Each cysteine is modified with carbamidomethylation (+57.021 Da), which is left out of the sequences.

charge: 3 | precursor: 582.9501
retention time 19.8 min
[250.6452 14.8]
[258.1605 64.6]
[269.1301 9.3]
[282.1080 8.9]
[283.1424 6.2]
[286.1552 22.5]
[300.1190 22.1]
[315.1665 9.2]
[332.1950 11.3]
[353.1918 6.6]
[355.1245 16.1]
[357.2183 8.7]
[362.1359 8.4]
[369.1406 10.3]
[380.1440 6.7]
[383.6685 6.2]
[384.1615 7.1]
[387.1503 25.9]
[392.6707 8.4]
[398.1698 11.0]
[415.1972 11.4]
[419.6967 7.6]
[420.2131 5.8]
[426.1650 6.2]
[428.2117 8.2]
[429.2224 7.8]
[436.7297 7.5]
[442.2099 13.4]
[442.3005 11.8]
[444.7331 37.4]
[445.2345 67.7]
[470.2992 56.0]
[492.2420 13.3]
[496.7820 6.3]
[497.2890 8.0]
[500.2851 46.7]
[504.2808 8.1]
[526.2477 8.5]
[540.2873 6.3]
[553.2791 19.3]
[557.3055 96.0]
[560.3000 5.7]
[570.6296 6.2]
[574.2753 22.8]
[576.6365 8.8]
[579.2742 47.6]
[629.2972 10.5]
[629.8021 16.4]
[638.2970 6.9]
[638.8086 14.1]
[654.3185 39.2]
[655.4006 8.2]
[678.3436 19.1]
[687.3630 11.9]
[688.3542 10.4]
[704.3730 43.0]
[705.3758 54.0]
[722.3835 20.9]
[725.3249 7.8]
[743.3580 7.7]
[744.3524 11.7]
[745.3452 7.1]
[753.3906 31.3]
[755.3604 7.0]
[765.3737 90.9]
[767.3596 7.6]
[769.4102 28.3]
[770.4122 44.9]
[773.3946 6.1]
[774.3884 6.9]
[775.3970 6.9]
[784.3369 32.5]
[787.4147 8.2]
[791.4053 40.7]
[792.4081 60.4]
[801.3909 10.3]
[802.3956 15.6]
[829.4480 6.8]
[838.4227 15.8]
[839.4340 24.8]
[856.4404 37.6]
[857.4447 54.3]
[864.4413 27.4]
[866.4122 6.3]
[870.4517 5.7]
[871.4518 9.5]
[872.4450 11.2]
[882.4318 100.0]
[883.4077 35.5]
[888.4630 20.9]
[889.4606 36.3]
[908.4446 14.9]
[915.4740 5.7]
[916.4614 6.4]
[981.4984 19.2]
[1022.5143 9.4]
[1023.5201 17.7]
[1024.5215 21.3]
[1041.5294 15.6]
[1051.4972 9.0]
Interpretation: TGHSWTNVVSVSSTER
Confidence: 0.90
Not ruled out: none in contention
Calculated monoisotopic mass: 1745.8333 Da
Precursor error: -2.7 ppm
Share of listed intensity explained: 17%
Cleavages seen: 6 of 15
What each peak is: 765.37 = y7 | 579.27 = y5 | 883.41 = b8 | 784.34 = b7 | 864.44 = y8 | 286.16 = y2-H2O | 678.34 = y6 | 442.21 = b8++ | 492.24 = y4 | 1051.50 = b10-H2O | 526.25 = b10-H2O++ | 392.67 = b7++ | 384.16 = b7-NH3++ | 383.67 = b7-H2O++
Another precursor seems to contribute: KVEIPSDSPSFGPANAK [z=3] - 332.20 = y3 | 470.30 = b4 | 500.29 = y5 | 557.31 = y6 | 704.37 = y7 | 769.41 = b7 | 791.41 = y8 | 856.44 = b8 | 888.46 = y9

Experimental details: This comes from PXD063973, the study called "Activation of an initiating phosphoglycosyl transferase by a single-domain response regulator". Sample from Myxococcus xanthus DK 1622. Sample details: strain: DK1622 background; material: cells. Digestion enzyme: trypsin. Instrument: Orbitrap Exploris 480 (fragmentation by HCD).